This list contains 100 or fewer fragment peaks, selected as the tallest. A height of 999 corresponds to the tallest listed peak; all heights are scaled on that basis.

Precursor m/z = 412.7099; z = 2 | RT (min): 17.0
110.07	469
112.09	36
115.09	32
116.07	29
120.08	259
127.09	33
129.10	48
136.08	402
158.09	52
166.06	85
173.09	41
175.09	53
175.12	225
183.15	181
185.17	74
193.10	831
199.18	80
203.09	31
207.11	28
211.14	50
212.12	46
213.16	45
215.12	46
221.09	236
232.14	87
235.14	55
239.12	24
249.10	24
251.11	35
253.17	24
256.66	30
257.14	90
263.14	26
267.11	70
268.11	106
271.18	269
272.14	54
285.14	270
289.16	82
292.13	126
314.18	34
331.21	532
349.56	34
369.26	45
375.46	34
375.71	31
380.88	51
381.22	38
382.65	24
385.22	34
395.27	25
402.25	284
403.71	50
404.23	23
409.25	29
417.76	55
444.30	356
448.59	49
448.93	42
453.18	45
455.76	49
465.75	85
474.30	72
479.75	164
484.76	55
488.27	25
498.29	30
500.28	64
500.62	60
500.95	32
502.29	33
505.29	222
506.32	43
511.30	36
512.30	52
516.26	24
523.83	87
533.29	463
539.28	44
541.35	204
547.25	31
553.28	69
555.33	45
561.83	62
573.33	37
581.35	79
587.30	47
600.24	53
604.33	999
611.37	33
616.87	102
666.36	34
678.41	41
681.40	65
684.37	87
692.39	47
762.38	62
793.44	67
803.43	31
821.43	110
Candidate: GYAMLNR
Estimated confidence: firm
Other possibilities: none
Formula: C35H57N11O10S; Share of listed intensity explained: 37%; Bond coverage: 5 of 6; Protein's organism: Nitratidesulfovibrio vulgaris; Residues the ladder does not order: G1-Y2
Fragment matches: 112.09 Imm-R-NH3; 136.08 Imm-Y; 158.09 y1-NH3; 175.12 y1; 193.10 a2; 221.09 b2; 272.14 y2-NH3; 289.16 y2; 292.13 b3; 385.22 y3-NH3; 402.25 y3; 516.26 y4-NH3; 533.29 y4; 587.30 y5-NH3; 604.33 y5
Further peaks fit a co-eluting peptide: FHEADVIRHPLVGR, 4+, precursor 412.23. Ions: 232.14 y2; 285.14 b2; 331.21 y3; 444.30 y4; 541.35 y5; 600.24 b5; 678.41 y6

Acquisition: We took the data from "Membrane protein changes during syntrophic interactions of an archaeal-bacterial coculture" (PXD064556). The study's record names Nitratidesulfovibrio vulgaris str. Hildenborough and Methanococcus maripaludis S2. Conditions of this sample: material: whole cells; medium: CCMA medium, anaerobic, 37 °C; time: stationary phase. The protease used was trypsin. Note that the data were acquired on Orbitrap Exploris 480 with HCD fragmentation.